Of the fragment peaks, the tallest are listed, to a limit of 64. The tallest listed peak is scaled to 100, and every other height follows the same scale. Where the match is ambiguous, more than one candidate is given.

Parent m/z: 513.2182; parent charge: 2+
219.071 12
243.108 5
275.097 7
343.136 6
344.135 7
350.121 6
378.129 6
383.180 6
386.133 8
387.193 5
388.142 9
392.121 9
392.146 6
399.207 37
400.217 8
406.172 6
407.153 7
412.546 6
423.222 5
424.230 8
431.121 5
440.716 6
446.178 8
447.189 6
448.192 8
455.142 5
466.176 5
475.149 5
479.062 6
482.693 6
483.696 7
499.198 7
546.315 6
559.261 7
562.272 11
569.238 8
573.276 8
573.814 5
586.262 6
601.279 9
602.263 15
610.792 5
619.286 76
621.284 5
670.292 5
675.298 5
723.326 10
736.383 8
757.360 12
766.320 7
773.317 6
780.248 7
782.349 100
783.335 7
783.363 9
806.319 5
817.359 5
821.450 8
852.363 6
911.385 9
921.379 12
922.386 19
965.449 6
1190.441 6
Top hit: NEYGYSHR (very strong)
PTMs: none
Molecular formula: C44H60N14O15
Calculated monoisotopic mass: 1024.4363 Da
Error: -14.0 ppm
Backbone bonds with an ion: 5 of 7
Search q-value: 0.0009
Precursor neutral mass: 1024.422 Da
Specificity: one end was not made by the enzyme
Residues the ladder does not order: S6-R8
Fragment ions:
y3 399.21
b3 407.15
y7-H2O^2+ 447.19
y4 562.27
y5-H2O 601.28
y5-NH3 602.26
y5 619.29
y6 782.35
y7 911.39

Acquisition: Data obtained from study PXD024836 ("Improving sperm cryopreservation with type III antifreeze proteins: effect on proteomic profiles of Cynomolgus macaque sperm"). Experimental condition: organism: Macaca fascicularis; material: sperm. Proteolysis: trypsin. The instrument used was timsTOF Pro.